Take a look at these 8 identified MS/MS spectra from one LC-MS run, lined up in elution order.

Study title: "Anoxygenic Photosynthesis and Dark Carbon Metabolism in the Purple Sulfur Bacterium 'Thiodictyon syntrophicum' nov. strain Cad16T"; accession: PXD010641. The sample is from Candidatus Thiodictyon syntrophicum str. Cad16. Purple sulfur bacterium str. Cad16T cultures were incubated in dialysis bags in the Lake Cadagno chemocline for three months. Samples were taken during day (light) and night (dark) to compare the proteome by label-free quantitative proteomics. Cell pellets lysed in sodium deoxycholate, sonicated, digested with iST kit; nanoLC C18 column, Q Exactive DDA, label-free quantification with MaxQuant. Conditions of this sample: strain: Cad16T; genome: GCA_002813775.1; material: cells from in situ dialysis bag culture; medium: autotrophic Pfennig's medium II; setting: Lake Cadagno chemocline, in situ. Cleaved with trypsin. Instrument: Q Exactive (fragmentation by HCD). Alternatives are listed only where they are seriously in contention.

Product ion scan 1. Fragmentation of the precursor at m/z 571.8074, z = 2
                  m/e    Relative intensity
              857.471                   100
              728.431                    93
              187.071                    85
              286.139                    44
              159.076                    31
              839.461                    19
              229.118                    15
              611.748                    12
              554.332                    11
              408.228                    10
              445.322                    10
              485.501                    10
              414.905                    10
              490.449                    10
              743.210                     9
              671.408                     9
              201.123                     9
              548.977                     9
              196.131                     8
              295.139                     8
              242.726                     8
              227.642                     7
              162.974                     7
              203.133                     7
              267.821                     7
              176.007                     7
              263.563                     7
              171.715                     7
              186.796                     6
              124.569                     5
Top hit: DAVEGVPNTIK 90%
Cleavages seen: 4 of 10; From protein: Large ribosomal subunit protein bL12 (rplL, A0A2K8U4J3); Position in protein: 90-100; Species: Candidatus Thiodictyon; Neutral mass: 1141.600 Da
Ion assignments:
671.41 → y6
728.43 → y7
857.47 → y8
187.07 → b2
286.14 → b3
554.33 → y5-18
839.46 → y8-18
159.08 → a2
201.12 → int. VE-28
229.12 → int. VE

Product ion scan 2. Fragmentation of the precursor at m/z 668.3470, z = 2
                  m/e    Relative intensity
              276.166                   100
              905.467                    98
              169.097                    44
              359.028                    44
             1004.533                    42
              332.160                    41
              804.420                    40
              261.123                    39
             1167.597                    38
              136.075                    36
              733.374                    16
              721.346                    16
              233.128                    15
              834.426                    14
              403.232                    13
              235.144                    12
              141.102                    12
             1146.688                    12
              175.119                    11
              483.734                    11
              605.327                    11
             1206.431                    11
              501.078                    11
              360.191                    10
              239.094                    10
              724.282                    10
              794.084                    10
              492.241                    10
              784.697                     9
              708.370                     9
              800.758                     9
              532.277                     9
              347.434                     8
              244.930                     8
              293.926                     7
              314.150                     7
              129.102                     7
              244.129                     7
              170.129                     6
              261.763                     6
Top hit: APYVTAQLTDTR 99%
Cleavages seen: 8 of 11; From protein: Pyruvate dehydrogenase E1 component (THSYN_01165, A0A2K8U295); Position in protein: 786-797; Species: Candidatus Thiodictyon; Neutral mass: 1334.679 Da
Ion assignments:
175.12 → y1
276.17 → y2
492.24 → y4
605.33 → y5
804.42 → y7
905.47 → y8
1004.53 → y9
1167.60 → y10
169.10 → b2
332.16 → b3
532.28 → b5
314.15 → b3-18
141.10 → a2
233.13 → int. PY-28
261.12 → int. PY
360.19 → int. PYV
136.08 → imm(Y)

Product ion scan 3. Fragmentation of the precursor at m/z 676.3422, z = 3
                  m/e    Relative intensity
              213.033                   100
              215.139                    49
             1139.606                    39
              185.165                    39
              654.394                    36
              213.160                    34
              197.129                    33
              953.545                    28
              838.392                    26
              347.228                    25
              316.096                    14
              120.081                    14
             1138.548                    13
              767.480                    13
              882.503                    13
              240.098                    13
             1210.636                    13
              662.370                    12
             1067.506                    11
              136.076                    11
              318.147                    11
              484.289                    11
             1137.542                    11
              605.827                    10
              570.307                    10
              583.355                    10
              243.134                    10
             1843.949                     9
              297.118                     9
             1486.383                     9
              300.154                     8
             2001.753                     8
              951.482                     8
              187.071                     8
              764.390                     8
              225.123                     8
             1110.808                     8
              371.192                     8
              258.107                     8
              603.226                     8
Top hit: ELEQGM(ox)LAGEADLAVHSLK 99%
Cleavages seen: 12 of 18; From protein: Porphobilinogen deaminase (hemC, A0A2K8U619); Position in protein: 64-82; Species: Candidatus Thiodictyon; Neutral mass: 2026.005 Da
Ion assignments:
347.23 → y3
484.29 → y4
583.36 → y5
654.39 → y6
767.48 → y7
882.50 → y8
953.55 → y9
1139.61 → y11
570.31 → y11(2+)
1210.64 → y12
605.83 → y12(2+)
662.37 → y13(2+)
764.39 → y15(2+)
243.13 → b2
225.12 → b2-18
215.14 → a2
187.07 → int. GE
240.10 → int. EQ-18
258.11 → int. EQ
300.15 → int. ADL
318.15 → int. GM(ox)L
371.19 → int. LEQ

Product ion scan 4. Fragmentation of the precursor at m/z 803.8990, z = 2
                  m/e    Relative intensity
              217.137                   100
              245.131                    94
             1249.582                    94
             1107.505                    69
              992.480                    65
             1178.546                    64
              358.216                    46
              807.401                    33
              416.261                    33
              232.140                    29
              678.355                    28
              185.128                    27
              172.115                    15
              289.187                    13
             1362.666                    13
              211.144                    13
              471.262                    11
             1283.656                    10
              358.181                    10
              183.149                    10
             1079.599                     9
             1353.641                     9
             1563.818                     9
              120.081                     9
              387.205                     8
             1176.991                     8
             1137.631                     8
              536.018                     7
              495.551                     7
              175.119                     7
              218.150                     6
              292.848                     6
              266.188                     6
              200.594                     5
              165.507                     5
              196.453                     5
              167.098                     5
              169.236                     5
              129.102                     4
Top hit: MIIAADGQEFDLAGR 99%
Cleavages seen: 10 of 14; From protein: MBL fold metallo-hydrolase (THSYN_26475, A0A2K8UG80); Position in protein: 137-151; Species: Candidatus Thiodictyon; Neutral mass: 1605.783 Da
Ion assignments:
175.12 → y1
232.14 → y2
416.26 → y4
678.36 → y6
807.40 → y7
992.48 → y9
1107.51 → y10
1178.55 → y11
1249.58 → y12
1362.67 → y13
245.13 → b2
358.22 → b3
217.14 → a2
185.13 → int. IA
120.08 → imm(F)

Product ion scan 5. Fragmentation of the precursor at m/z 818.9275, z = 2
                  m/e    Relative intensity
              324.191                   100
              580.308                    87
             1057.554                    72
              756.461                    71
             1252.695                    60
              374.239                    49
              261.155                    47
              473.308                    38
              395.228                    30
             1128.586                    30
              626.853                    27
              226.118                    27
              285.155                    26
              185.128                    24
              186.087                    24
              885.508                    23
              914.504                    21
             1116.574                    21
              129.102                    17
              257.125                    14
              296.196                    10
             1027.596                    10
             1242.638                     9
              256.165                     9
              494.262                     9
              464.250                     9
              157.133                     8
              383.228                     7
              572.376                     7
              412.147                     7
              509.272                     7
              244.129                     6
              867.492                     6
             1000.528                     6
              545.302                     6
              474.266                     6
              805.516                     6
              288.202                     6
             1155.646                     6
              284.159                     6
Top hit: (pyro)-QIVANAGDEPSVVLNK 99%
Cleavages seen: 11 of 15; From protein: Chaperonin GroEL (groEL, A0A2K8UEQ2); Position in protein: 453-468; Species: Candidatus Thiodictyon; Neutral mass: 1635.840 Da
Ion assignments:
261.16 → y2
374.24 → y3
473.31 → y4
572.38 → y5
756.46 → y7
885.51 → y8
1000.53 → y9
1057.55 → y10
1128.59 → y11
1242.64 → y12
324.19 → b3
395.23 → b4
509.27 → b5
580.31 → b6
129.10 → y1-18
244.13 → y2-17
867.49 → y8-18
296.20 → a3
186.09 → int. AN
257.13 → int. ANA
284.16 → int. PSV
285.16 → int. VAN
383.23 → int. PSVV

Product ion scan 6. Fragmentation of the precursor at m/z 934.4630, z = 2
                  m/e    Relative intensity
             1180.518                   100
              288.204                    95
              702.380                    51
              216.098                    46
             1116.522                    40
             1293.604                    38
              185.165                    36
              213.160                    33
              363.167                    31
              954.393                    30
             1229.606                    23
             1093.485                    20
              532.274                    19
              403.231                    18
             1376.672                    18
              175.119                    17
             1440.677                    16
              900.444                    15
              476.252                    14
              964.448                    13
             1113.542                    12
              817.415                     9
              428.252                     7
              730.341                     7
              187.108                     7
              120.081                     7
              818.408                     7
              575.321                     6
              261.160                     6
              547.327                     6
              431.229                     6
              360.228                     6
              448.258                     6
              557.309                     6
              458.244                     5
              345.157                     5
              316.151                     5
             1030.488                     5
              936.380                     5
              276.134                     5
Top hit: VLSQFLSEM(ox)DGIEDLR 99%
Cleavages seen: 12 of 15; From protein: AAA family ATPase (THSYN_11765, A0A2K8U7N7); Position in protein: 579-594; Species: Candidatus Thiodictyon; Neutral mass: 1866.911 Da
Ion assignments:
175.12 → y1
288.20 → y2
403.23 → y3
532.27 → y4
702.38 → y6
817.42 → y7
964.45 → y8
1093.49 → y9
1180.52 → y10
1293.60 → y11
1440.68 → y12
213.16 → b2
428.25 → b4
575.32 → b5
900.44 → y8-64
1116.52 → y10-64
1229.61 → y11-64
1376.67 → y12-64
557.31 → b5-18
185.17 → a2
547.33 → a5
216.10 → int. SQ
261.16 → int. FL
276.13 → int. QF
345.16 → int. SQF-18
363.17 → int. SQF
476.25 → int. LSQF
120.08 → imm(F)

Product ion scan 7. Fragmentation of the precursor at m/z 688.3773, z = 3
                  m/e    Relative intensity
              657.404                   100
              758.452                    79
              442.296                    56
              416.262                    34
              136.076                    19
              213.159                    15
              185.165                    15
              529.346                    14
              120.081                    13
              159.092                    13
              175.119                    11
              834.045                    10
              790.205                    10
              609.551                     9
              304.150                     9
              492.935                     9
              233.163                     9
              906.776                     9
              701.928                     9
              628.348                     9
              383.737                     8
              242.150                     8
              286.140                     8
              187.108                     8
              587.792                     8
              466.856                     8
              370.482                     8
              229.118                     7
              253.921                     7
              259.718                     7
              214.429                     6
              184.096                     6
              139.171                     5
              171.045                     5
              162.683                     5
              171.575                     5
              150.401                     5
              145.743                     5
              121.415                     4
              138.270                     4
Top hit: VIAGTNSDIYSAITGAIGALR 90%
Cleavages seen: 6 of 20; From protein: Citrate synthase (THSYN_00365, A0A2K8U208); Position in protein: 206-226; Species: Candidatus Thiodictyon; Neutral mass: 2062.110 Da
Ion assignments:
175.12 → y1
416.26 → y4
529.35 → y5
657.40 → y7
758.45 → y8
213.16 → b2
185.17 → a2
229.12 → int. DI
242.15 → int. IAG
136.08 → imm(Y)

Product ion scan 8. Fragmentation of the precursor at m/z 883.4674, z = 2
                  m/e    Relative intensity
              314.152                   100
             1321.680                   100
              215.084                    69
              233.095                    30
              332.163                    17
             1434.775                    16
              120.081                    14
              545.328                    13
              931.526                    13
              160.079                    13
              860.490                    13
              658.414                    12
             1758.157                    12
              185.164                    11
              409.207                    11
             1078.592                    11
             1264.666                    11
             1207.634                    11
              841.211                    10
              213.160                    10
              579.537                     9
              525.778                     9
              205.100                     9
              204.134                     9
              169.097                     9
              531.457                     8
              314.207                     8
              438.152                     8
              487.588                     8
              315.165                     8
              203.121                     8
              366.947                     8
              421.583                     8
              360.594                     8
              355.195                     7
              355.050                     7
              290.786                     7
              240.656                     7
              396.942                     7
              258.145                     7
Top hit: MTVLGGEFAAMLLVEGK 99%
Cleavages seen: 11 of 16; From protein: Glycine cleavage system transcriptional repressor (THSYN_07420, A0A2K8U5C8); Position in protein: 40-56; Species: Candidatus Thiodictyon; Neutral mass: 1764.920 Da
Ion assignments:
204.13 → y2
545.33 → y5
658.41 → y6
860.49 → y8
931.53 → y9
1078.59 → y10
1207.63 → y11
1264.67 → y12
1321.68 → y13
1434.78 → y14
233.10 → b2
332.16 → b3
315.17 → y3-18
215.08 → b2-18
314.15 → b3-18
205.10 → a2
185.16 → int. VL-28
213.16 → int. VL
314.21 → int. TVL
120.08 → imm(F)